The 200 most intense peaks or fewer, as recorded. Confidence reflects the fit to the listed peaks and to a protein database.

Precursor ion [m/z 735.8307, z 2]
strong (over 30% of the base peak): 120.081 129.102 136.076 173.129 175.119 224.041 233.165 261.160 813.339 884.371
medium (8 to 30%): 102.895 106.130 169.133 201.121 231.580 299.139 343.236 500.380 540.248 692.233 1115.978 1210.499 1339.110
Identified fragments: 120.081: F immonium | 136.076: Y immonium | 175.119: y1 | 233.165: a2 | 261.160: b2 | 540.248: y4 | 813.339: y7 | 884.371: y8 | 1210.499: y10
Call: FIYYATGDSYDR
Conf.: 0.90
Elemental formula: C68H91N15O22
Monoisotopic mass: 1469.6463 Da
Share of listed intensity explained: 64%
Bonds covered: 5 of 11
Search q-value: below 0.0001
Measured neutral mass: 1469.647 Da

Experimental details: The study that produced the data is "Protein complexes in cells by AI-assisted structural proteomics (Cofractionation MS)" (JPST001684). Species of origin: Bacillus subtilis subsp. subtilis str. 168. Sample details: strain: 168. Proteolysis: trypsin. Acquisition was done on Q Exactive.